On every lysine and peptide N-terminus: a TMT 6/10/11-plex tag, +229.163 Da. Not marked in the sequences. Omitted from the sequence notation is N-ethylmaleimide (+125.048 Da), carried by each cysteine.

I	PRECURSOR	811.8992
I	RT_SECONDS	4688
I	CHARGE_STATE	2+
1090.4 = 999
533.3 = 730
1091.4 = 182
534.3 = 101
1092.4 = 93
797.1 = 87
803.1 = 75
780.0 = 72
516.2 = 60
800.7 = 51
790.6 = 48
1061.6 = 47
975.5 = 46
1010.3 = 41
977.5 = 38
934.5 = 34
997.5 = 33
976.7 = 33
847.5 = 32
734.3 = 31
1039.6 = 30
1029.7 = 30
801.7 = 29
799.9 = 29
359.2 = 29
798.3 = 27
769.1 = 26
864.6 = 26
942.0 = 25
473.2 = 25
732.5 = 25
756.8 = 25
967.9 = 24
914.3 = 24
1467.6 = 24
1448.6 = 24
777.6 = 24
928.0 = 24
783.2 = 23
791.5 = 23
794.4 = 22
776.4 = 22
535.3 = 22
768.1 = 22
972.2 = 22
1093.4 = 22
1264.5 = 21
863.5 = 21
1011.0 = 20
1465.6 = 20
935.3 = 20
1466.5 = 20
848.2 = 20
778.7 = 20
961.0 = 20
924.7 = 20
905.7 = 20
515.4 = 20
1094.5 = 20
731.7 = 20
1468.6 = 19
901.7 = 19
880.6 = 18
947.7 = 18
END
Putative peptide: ECFLQDPFNR (confident)
PTMs: only the fixed ones
Elemental formula: C70[13C]4H108N17[15N]O21S
From protein: Mitochondrial intermediate peptidase (Mipep, A6H611)
Position in protein: 646-655
Taxon: Mus musculus
Measured neutral mass: 1621.784 Da
Annotated peaks:
ion	m/z
b_1	359.2
y_4-18	515.4
y_4-17	516.2
y_4	533.3
y_4 iso1	534.3
b_3	734.3
y_6	776.4
b_4	847.5
b_5	975.5
b_6	1090.4
b_6 iso1	1091.4
y_9	1264.5
b_9	1448.6

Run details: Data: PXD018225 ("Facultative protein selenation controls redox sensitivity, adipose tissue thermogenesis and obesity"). This sample is of Mus musculus origin. The study developed a mass spectrometric method to detect selenium incorporated into proteins in place of sulfur, focusing on thermogenic adipose tissue in mice. It examined facultative selenocysteine incorporation at cysteine sites such as UCP1 C253 and the effect of dietary selenium supplementation. The proteins were cleaved with trypsin. Instrument and fragmentation method: LTQ Orbitrap Velos, CID. Low-resolution MS/MS; allow 0.5 m/z on fragment masses.